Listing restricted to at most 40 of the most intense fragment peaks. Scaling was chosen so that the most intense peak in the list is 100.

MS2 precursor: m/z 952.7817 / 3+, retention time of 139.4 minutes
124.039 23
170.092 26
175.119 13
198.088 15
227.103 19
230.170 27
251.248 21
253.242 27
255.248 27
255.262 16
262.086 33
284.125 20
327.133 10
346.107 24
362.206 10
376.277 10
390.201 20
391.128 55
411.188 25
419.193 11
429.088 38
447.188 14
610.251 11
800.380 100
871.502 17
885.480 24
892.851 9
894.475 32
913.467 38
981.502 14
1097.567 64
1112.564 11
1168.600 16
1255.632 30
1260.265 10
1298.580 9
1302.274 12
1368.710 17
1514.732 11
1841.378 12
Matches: {"[+229.1629]-C[+57.0215]PPTDIPEMPSC[+57.0215]NFSPEEYK[+229.1629]": "90%"}
Chemical formula: C119[13C]8H192N26[15N]2O40S3; Theoretical neutral mass: 2855.3222 Da; Backbone bonds with an ion: 6 of 19; Protein match: Alanine--glyoxylate aminotransferase 2, mitochondrial (A0A3Q2D6X2); Taxon: Cyprinodon variegatus; Precursor neutral mass: 2855.323 Da
Labelled peaks: 230.170 [intact tag]; 362.206 [a1]; 376.277 [y1]; 390.201 [b1]; 411.188 [internal-PPTD]; 800.380 [b5]; 894.475 [y5]; 913.467 [b6]; 981.502 [y6]

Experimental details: Sample species: Cyprinodon variegatus. Sample details: run type: fraction series; material: liver; sex: male; TMT mix: 5 ethinyl estradiol 100 ng/L pools and 5 solvent control (DMSO) pools; time: 7 days exposure. Enzymatic digestion was performed using trypsin. MS used: LTQ Orbitrap Elite.